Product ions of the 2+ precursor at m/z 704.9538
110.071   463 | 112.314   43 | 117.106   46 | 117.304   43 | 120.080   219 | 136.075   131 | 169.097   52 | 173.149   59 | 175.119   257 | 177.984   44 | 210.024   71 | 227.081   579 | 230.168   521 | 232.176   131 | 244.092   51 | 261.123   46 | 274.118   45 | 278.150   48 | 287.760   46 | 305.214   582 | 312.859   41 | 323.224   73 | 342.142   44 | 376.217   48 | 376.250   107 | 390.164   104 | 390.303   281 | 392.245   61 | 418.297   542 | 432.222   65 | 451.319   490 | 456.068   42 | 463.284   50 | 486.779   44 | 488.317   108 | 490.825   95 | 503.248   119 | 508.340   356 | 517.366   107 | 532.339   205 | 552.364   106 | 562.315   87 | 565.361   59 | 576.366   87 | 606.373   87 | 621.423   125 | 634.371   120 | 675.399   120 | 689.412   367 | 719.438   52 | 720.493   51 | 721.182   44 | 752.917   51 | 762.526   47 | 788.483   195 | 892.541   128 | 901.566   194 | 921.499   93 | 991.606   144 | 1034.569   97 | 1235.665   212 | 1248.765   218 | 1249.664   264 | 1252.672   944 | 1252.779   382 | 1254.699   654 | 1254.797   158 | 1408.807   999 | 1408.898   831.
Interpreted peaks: 305.214 tag ion; 390.303 a_1; 418.297 b_1; 451.319 y_1; 508.340 y_2; 517.366 b_2; 621.423 y_3; 689.412 b_4; 720.493 y_4; 788.483 b_5; 892.541 y_6; 901.566 b_6; 991.606 y_7; 1408.898 p
Candidate sequences:
1. (+304.21)-IVGDVIGK(+304.21) - 0.98
Modified residues: a TMTpro tag on the N-terminus and a TMTpro tag on K8; Bonds covered: 6 of 7; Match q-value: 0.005

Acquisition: Digestion enzyme: trypsin. Measurements were performed with Orbitrap Exploris 480 as the instrument. Fragment peaks have been charge-reduced to 1+ wherever their charge could be determined.